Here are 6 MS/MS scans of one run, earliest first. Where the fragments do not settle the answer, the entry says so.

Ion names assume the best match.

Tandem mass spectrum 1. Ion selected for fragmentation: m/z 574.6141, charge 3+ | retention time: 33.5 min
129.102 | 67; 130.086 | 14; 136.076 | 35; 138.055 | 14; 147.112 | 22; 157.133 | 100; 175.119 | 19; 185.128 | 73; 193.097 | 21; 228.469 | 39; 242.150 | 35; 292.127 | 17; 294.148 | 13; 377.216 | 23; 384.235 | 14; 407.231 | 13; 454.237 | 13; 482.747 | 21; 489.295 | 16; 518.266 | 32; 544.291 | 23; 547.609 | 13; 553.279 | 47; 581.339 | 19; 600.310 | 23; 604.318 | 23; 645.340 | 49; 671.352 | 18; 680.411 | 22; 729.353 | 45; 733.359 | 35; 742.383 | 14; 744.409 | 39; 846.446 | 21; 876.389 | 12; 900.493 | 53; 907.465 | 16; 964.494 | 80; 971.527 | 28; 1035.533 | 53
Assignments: 175.119 y(1), 489.295 y(3), 604.318 y(4), 733.359 y(5), 846.446 y(6), 384.235 b(3), 600.310 b(5), 729.353 b(6), 876.389 b(7), 294.148 y(4)-17^2, 454.237 b(4)-17, 553.279 prec-64^3
Assignment: RVQSEEM[Oxidation]LEDKWR (99%)
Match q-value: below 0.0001

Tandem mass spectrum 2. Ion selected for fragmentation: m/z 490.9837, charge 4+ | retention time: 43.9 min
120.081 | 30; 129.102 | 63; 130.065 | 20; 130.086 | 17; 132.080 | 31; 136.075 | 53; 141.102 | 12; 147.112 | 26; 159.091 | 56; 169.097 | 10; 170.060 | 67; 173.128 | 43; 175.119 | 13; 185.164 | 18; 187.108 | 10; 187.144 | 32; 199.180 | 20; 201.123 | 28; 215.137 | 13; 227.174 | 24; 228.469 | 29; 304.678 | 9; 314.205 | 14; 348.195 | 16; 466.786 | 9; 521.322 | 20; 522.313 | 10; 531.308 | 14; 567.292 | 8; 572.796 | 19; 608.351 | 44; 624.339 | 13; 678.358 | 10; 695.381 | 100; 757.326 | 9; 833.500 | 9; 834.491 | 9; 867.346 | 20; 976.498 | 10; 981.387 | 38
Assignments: 147.112 y(1), 521.322 y(4), 608.351 y(5), 304.678 y(5)^2, 695.381 y(6), 348.195 y(6)^2, 129.102 y(1)-18, 130.086 y(1)-17, 201.123 y(2)-17, 678.358 y(6)-17, 757.326 b(6)-17, 169.097 int(VS-18), 187.108 int(VS), 120.081 immonium F, 136.075 immonium Y, 159.091 immonium W
Assignment: WNTRESYDDVSSFRAK (90%)
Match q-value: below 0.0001

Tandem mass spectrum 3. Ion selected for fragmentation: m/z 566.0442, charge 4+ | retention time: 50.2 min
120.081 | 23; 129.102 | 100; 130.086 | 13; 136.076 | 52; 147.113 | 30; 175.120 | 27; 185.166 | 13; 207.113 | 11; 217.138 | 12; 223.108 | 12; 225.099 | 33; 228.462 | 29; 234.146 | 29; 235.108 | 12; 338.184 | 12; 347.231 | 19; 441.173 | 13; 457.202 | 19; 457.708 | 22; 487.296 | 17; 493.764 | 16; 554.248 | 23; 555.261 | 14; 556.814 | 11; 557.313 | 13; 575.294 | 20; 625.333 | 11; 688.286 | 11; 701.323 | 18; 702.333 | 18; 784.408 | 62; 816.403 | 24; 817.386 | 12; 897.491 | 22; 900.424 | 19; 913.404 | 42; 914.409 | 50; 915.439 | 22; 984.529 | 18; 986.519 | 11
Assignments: 175.120 y(1), 816.403 y(6), 986.519 y(8), 493.764 y(8)^2, 575.294 y(9)^2, 900.424 b(8), 185.166 a(2), 120.081 immonium F, 136.076 immonium Y
Assignment: IVKDGEEEIVYAVDFNHKR (90%)
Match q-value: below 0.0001

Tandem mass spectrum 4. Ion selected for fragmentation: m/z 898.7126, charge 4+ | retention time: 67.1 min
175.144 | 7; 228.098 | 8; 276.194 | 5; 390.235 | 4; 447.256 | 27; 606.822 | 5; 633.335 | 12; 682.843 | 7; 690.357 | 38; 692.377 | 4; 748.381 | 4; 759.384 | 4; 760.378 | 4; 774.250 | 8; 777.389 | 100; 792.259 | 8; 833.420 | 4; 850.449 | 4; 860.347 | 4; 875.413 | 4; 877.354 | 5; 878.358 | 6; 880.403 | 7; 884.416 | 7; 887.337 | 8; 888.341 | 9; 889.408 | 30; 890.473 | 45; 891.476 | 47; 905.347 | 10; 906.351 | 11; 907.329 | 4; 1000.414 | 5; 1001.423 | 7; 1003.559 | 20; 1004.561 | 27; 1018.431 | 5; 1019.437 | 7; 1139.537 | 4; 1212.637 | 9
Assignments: 1212.637 y(11), 606.822 y(11)^2, 850.449 y(15)^2, 682.843 b(11)^2, 833.420 b(14)^2
Assignment: LEEERHNLITEMVALNPDFKPPADYKPPATR (60%)

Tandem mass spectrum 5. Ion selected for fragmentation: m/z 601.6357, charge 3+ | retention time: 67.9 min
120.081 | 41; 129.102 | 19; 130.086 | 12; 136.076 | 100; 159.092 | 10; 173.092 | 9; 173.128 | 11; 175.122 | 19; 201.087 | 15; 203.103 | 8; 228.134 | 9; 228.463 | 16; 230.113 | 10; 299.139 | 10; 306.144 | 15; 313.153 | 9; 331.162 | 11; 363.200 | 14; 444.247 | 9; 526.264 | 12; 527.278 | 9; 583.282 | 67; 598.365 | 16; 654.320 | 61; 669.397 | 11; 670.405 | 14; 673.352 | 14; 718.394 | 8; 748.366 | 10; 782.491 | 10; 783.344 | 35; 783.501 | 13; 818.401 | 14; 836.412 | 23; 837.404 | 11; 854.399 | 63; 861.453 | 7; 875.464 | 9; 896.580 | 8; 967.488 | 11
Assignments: 175.122 y(1), 363.200 y(3), 526.264 y(4), 583.282 y(5), 654.320 y(6), 854.399 y(8), 967.488 y(9), 203.103 b(2), 331.162 b(3), 444.247 b(4), 673.352 b(6), 836.412 b(7), 313.153 b(3)-18, 527.278 b(5)-18, 818.401 b(7)-18, 173.092 int(AE-28), 201.087 int(AE), 230.113 int(TQ), 136.076 immonium Y
Assignment: TTQITQYLAEAGYTSR (99%)
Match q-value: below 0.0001

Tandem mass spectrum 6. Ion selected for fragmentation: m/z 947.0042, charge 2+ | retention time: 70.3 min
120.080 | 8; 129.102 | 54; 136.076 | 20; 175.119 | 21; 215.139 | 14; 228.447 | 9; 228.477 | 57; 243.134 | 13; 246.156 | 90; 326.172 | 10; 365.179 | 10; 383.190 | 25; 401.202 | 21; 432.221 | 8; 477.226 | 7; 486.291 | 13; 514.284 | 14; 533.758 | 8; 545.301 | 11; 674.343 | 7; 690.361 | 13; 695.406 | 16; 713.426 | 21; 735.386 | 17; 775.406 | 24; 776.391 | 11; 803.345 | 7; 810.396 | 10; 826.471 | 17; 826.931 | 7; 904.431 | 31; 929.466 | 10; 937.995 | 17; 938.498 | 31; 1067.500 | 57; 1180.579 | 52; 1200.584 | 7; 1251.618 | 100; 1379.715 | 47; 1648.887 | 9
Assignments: 175.119 y(1), 246.156 y(2), 432.221 y(4), 545.301 y(5), 674.343 y(6), 775.406 y(7), 904.431 y(8), 1067.500 y(9), 1180.579 y(10), 1251.618 y(11), 1379.715 y(12), 690.361 y(12)^2, 243.134 b(2), 401.202 b(4), 514.284 b(5), 713.426 b(7), 326.172 b(3)-18, 383.190 b(4)-18, 695.406 b(7)-18, 486.291 b(9)-18^2, 215.139 a(2), 937.995 prec-18^2, 938.498 prec-17^2, 136.076 immonium Y
Assignment: ELTGLKALYETELADAR (99%)
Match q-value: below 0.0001

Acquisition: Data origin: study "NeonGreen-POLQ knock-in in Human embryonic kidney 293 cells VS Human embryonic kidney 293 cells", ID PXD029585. Taxon: Homo sapiens. Sample details: strain: HEK-293T; material: nuclear extract; extract: mNeonGreen-Trap immunoprecipitation. Protease for the digest: trypsin. Run on Orbitrap Exploris 480, fragmented with HCD.